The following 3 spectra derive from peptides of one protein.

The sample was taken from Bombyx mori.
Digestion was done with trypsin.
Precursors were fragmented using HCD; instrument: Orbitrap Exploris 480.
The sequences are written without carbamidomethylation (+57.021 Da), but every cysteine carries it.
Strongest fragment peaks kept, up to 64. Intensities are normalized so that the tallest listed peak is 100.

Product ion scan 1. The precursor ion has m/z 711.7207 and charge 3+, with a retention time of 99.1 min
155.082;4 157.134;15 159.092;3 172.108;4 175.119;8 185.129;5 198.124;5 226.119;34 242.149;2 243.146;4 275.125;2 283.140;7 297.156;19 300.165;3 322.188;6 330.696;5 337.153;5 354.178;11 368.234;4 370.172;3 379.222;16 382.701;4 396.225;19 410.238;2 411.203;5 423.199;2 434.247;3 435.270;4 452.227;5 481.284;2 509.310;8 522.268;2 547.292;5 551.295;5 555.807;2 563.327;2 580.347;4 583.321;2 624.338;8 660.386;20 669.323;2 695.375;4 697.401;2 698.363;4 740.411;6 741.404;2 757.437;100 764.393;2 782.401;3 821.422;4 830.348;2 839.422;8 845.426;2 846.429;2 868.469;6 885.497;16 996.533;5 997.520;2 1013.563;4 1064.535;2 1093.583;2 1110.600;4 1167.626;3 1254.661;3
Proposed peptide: AIPQAVIDASGPQQPPQLFR (0.99)
Ion assignments: 155.082 -> internal GP, 157.134 -> a2, 175.119 -> y1, 185.129 -> b2, 198.124 -> internal PQ-CO, 226.119 -> internal PQ, 242.149 -> internal QL, 283.140 -> internal GPQ, 297.156 -> internal PQA, 322.188 -> y2, 330.696 -> y5²⁺, 354.178 -> internal PQQ, 370.172 -> internal SGPQ, 379.222 -> y6²⁺, 396.225 -> internal PQAV, 410.238 -> b4, 435.270 -> y3, 481.284 -> b5, 509.310 -> internal PQAVI, 547.292 -> y9-NH3²⁺, 555.807 -> y9²⁺, 563.327 -> y4, 580.347 -> b6, 583.321 -> internal PPQLF, 624.338 -> internal PQAVID, 660.386 -> y5, 740.411 -> y6-NH3, 757.437 -> y6, 868.469 -> y7-NH3, 885.497 -> y7, 996.533 -> y8-NH3, 1013.563 -> y8, 1093.583 -> y9-NH3, 1110.600 -> y9, 1167.626 -> y10, 1254.661 -> y11

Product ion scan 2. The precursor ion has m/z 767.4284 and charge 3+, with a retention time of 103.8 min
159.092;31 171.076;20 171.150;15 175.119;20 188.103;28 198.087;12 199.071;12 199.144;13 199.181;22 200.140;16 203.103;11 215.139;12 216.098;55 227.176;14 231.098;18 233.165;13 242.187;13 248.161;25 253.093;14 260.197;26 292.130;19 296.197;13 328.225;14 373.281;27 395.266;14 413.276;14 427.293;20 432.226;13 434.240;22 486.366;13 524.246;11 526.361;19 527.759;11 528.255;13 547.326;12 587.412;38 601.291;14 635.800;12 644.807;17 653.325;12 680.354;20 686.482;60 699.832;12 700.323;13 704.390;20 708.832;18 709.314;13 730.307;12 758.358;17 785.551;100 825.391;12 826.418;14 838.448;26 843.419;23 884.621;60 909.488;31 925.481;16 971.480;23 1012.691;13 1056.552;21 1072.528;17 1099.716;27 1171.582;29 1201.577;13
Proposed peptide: IKHDWYQTESQVVVTILIK (0.99)
Ion assignments: 159.092 -> immonium W, 171.150 -> internal VV-CO, 199.144 -> internal VV, 199.181 -> internal IL-CO, 203.103 -> internal TE-CO, 215.139 -> internal TI, 227.176 -> internal IL, 231.098 -> internal TE, 242.187 -> b2, 253.093 -> internal HD, 260.197 -> y2, 292.130 -> internal YQ, 328.225 -> internal TIL, 373.281 -> y3, 413.276 -> internal VVTI, 427.293 -> internal VTIL, 486.366 -> y4, 527.759 -> b8-H2O²⁺, 528.255 -> b8-NH3²⁺, 587.412 -> y5, 601.291 -> b9²⁺, 635.800 -> b10-H2O²⁺, 644.807 -> b10²⁺, 680.354 -> b5, 686.482 -> y6, 699.832 -> b11-H2O²⁺, 700.323 -> b11-NH3²⁺, 708.832 -> b11²⁺, 758.358 -> b12²⁺, 785.551 -> y7, 843.419 -> b6, 884.621 -> y8, 971.480 -> b7, 1012.691 -> y9, 1072.528 -> b8, 1099.716 -> y10, 1201.577 -> b9
Probably mixed in: NTM[+15.9949]DFAYQLWTK (2+, m/z 767.36): 216.098 -> b2, 248.161 -> y2, 434.240 -> y3, 547.326 -> y4, 838.448 -> y6, 909.488 -> y7, 1056.552 -> y8, 1171.582 -> y9

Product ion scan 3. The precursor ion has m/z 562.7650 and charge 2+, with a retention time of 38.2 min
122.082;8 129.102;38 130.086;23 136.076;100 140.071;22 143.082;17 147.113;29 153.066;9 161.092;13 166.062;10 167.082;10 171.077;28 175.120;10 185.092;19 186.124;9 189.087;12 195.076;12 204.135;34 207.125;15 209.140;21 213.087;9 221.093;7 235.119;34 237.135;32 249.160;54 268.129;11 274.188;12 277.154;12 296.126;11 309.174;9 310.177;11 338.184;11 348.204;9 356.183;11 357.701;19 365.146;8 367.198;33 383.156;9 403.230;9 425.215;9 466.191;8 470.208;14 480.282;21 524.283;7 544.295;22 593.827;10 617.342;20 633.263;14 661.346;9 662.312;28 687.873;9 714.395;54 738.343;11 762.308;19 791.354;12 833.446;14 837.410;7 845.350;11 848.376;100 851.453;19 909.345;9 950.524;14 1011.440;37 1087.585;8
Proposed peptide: IYGEGSDEVR (0.99)
Ion assignments: 136.076 -> immonium Y, 175.120 -> y1, 249.160 -> a2, 274.188 -> y2, 277.154 -> b2, 403.230 -> y3, 662.312 -> y6, 791.354 -> y7, 848.376 -> y8, 1011.440 -> y9

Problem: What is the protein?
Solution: Protein SGT1 homolog (101742272, A0A8R2AQA2).

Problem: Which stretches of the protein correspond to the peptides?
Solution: IKHDWYQTESQVVVTILIK (18-36), AIPQAVIDASGPQQPPQLFR (115-134), IYGEGSDEVR (166-175).

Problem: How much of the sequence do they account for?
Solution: 23% of the sequence (49 out of 217 residues).